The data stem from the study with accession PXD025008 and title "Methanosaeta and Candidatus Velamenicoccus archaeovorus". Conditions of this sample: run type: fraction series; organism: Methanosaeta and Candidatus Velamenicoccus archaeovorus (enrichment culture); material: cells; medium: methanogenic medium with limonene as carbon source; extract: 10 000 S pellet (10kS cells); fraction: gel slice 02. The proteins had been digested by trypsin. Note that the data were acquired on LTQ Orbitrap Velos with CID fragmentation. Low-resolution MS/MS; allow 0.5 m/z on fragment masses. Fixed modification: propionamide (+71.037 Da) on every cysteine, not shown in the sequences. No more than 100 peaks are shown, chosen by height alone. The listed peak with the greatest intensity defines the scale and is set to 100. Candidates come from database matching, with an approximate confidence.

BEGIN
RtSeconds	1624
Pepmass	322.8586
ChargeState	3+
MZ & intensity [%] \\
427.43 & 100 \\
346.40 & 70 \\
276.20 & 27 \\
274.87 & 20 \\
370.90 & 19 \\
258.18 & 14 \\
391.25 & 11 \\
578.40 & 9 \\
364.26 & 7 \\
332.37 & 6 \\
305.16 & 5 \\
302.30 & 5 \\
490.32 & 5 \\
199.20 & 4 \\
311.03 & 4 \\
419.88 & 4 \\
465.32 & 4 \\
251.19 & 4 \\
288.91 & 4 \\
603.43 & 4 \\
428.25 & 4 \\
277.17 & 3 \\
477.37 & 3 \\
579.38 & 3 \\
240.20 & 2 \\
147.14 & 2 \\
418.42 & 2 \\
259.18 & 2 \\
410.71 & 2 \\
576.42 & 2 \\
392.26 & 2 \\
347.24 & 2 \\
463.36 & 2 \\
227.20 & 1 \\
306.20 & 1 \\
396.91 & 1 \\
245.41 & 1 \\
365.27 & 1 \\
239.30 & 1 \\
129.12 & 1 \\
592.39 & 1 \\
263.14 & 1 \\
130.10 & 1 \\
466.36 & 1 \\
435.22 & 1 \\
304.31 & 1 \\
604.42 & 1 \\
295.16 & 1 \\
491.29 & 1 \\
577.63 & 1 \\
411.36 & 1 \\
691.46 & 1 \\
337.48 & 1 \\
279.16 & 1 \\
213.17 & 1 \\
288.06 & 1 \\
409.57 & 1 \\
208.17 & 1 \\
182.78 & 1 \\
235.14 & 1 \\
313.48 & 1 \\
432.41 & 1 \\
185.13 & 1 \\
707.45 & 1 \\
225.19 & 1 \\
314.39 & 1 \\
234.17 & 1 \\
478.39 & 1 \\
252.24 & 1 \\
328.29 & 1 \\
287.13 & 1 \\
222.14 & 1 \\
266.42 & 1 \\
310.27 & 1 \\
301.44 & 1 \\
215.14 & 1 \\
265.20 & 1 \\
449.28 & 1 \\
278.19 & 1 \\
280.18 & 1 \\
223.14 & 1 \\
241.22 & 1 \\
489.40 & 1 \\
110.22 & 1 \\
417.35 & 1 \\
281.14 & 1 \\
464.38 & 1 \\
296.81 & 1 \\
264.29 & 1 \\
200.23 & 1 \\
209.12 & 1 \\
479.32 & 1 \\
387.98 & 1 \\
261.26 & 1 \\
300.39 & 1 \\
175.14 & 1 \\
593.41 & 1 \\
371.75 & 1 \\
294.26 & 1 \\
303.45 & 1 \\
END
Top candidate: LIHLVDEK (0.99)
Modifications: none; Chemical formula: C44H75N11O13; Matched intensity: 69%; Backbone bonds with an ion: 7 of 7; Neutral mass: 965.554 Da; Stretches of unproven order: none
Peak labels: 147.14 [y(1)+], 199.20 [a(2)+], 258.18 [y(2)-H2O+], 276.20 [y(2)+], 288.91 [b(5)++], 302.30 [y(5)++], 346.40 [b(6)++], 364.26 [b(3)+], 365.27 [b(3)+ isotope], 370.90 [y(6)++], 391.25 [y(3)+], 392.26 [y(3)+ isotope], 427.43 [y(7)++], 477.37 [b(4)+], 478.39 [b(4)+ isotope], 490.32 [y(4)+], 491.29 [y(4)+ isotope], 603.43 [y(5)+], 604.42 [y(5)+ isotope]